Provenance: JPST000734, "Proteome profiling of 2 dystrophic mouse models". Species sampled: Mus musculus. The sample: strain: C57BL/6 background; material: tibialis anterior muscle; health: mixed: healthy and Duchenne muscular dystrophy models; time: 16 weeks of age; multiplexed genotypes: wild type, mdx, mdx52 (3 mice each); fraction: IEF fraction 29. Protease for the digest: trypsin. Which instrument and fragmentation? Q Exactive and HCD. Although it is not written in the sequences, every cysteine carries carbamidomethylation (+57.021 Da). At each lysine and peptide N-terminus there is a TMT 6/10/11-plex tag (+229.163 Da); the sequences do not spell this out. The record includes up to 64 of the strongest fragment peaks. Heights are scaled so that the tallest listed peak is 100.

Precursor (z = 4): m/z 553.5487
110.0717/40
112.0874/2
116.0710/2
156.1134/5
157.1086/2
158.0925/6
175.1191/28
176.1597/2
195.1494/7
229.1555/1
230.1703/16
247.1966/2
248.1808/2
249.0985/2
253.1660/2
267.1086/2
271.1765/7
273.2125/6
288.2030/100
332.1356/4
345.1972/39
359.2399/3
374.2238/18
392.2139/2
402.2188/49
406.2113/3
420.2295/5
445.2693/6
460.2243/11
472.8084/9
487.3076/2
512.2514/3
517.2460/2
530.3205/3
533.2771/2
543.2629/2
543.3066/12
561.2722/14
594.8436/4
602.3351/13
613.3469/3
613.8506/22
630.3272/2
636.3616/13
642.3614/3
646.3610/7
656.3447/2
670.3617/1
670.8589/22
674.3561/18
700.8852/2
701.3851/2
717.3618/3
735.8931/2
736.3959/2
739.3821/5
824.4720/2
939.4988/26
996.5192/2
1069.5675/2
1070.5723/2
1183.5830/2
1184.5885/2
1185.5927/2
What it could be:
#1 DDTLHET(-18.01)EDVKEAIR (probable, 85%)
Monoisotopic mass: 2210.1585 Da; Error: +3.3 ppm; Source protein: Cytochrome b-c1 complex subunit 7 (Uqcrb, Q9D855); Species: Mus musculus; Measured neutral mass: 2210.166 Da
Labelled peaks:
110.0717 → immonium H
112.0874 → immonium R-NH3
157.1086 → y1-H2O
158.0925 → y1-NH3
175.1191 → y1
230.1703 → tag ion
249.0985 → int HE-H2O
267.1086 → int HE
271.1765 → y2-NH3
288.2030 → y2
345.1972 → b1
359.2399 → y3
406.2113 → b5^2+
460.2243 → b2
472.8084 → y6^2+
487.3076 → int KE
512.2514 → b7^2+
530.3205 → y7^2+
533.2771 → a3
543.2629 → b3-H2O
561.2722 → b3
594.8436 → y8^2+
636.3616 → y9^2+
646.3610 → a4
656.3447 → b4-H2O
674.3561 → b4
700.8852 → y10^2+
701.3851 → y10^2+ iso1